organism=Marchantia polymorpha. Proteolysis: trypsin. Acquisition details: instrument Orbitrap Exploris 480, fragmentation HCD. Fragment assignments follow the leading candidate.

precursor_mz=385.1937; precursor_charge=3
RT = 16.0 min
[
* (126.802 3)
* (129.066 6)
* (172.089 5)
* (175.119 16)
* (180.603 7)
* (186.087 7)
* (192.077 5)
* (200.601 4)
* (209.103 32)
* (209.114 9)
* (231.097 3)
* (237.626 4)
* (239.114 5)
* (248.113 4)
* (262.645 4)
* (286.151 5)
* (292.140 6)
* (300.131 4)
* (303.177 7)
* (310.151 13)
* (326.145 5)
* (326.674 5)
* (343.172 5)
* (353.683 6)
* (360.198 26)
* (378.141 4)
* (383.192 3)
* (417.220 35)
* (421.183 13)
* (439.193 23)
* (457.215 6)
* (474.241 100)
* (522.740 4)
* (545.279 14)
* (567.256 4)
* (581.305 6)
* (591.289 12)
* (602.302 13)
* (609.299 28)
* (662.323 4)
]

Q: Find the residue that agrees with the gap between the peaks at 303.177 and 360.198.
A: Gap: 57.021 | Match: glycine (G) | Residue mass: 57.021

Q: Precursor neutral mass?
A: Result 1152.559 Da; calc: (m/z − 1.00728) × 3.

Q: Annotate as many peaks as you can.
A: y1 +R 175.119, y2 +Q 303.177, y3 +G 360.198, y3(2+) 180.603, y4 +G 417.220, y4(2+) 209.114, y5 +G 474.241, y5(2+) 237.626, y6 +A 545.279, y7 +G 602.302, b2 +AH 209.103, b3 +T 310.151, b4 +E 439.193, b6 +LG 609.299, y2-NH3 286.151, y3-NH3 343.172, y3-NH3(2+) 172.089, y4-NH3(2+) 200.601, y5-NH3 457.215, b3-H2O 292.140, b4-H2O 421.183, b6-H2O 591.289, b7-H2O 662.323, a6 581.305, int. GA 129.066, int. GQ 186.087, int. TE 231.097, int. HT 239.114, int. GGGQ 300.131

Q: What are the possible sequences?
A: AHTELGAGGGQR (99%)

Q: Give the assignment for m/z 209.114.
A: m/z 209.114 represents y4(2+), namely the last 4 residues (GGQR), charge 2+.

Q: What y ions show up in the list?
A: y1, y2, y3, y4, y5, y6 and y7.

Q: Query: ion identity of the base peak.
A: For m/z 474.241, the assignment is y5: the last 5 residues (GGGQR), charge 1+.